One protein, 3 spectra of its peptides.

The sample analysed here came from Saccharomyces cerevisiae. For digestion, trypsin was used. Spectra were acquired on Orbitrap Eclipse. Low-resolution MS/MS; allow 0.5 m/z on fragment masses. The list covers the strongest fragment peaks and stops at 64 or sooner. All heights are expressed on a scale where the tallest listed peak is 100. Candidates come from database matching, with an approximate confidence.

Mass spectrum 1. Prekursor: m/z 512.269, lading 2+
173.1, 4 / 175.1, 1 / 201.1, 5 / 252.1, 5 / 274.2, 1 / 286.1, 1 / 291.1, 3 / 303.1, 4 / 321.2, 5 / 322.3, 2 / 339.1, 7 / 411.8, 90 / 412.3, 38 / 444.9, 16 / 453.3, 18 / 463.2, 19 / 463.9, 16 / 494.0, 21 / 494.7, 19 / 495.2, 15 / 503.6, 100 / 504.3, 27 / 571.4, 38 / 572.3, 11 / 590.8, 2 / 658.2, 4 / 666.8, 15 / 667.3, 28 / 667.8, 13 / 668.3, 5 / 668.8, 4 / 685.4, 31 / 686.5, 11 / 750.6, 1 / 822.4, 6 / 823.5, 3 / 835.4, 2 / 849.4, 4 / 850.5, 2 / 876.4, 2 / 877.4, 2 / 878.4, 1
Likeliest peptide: NSHNPSLVR
Estimated confidence: 0.99
Annotation:
- 175.1: y1
- 274.2: y2
- 571.4: y5
- 685.4: y6
- 822.4: y7
- 411.8: y7++
- 339.1: b3
- 453.3: b4
- 849.4: b8
- 667.3: y6-H2O
- 321.2: b3-H2O
- 503.6: precursor-H2O++
- 572.3: y5 M+1
- 686.5: y6 M+1
- 823.5: y7 M+1
- 850.5: b8 M+1

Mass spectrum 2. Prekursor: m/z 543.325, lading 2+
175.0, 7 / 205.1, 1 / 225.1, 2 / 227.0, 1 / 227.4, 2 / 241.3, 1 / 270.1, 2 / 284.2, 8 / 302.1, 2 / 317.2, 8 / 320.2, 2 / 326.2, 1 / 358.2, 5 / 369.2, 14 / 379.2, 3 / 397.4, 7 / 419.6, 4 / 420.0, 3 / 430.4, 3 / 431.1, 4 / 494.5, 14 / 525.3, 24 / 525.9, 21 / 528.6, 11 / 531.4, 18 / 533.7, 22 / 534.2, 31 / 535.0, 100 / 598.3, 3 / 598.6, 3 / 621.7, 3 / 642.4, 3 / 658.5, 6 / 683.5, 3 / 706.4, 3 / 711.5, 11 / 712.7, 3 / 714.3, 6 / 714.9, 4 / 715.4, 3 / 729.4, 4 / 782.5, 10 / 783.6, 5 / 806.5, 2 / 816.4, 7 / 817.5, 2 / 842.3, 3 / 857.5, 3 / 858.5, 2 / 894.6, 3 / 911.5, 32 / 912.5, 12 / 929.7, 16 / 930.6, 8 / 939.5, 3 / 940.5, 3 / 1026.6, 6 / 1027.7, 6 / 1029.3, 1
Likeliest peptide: RISAIGLAER
Estimated confidence: 0.99
Annotation:
- 175.0: y1
- 658.5: y6
- 729.4: y7
- 816.4: y8
- 929.7: y9
- 598.3: b6
- 711.5: b7
- 782.5: b8
- 911.5: b9
- 358.2: y3-NH3
- 894.6: b9-NH3
- 683.5: a7
- 534.2: precursor-H2O++
- 712.7: b7 M+1
- 783.6: b8 M+1
- 817.5: y8 M+1
- 912.5: b9 M+1
- 930.6: y9 M+1

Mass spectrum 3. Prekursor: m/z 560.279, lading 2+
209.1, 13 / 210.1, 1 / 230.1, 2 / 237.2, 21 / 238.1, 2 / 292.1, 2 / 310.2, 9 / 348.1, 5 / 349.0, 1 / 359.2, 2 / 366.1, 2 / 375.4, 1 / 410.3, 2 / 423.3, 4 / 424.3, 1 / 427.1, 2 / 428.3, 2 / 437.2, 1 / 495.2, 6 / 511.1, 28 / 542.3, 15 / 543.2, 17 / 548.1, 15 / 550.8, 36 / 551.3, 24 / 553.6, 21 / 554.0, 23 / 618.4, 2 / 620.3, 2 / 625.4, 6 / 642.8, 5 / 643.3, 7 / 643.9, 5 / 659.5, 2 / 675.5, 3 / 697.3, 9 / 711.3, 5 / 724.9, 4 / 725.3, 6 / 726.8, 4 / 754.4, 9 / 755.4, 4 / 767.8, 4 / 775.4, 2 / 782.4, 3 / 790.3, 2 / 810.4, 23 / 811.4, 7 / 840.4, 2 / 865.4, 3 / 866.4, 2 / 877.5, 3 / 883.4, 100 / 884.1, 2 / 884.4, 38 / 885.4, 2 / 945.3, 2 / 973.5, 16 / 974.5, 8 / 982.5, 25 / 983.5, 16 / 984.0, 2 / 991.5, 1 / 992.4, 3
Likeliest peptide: HVEEAMLYK
Estimated confidence: 0.99
Annotation:
- 310.2: y2
- 423.3: y3
- 625.4: y5
- 754.4: y6
- 883.4: y7
- 982.5: y8
- 237.2: b2
- 495.2: b4
- 697.3: b6
- 810.4: b7
- 973.5: b8
- 865.4: y7-H2O
- 348.1: b3-H2O
- 209.1: a2
- 782.4: a7
- 550.8: precursor-H2O++
- 424.3: y3 M+1
- 755.4: y6 M+1
- 811.4: b7 M+1
- 974.5: b8 M+1
- 983.5: y8 M+1

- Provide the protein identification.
  Putative ATP-dependent RNA helicase YLR419W (YLR419W, Q06698).

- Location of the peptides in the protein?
  NSHNPSLVR (249-257), HVEEAMLYK (321-329), RISAIGLAER (664-673).

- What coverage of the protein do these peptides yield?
  The sequence coverage is 28 of 1435 residues, equal to 2%.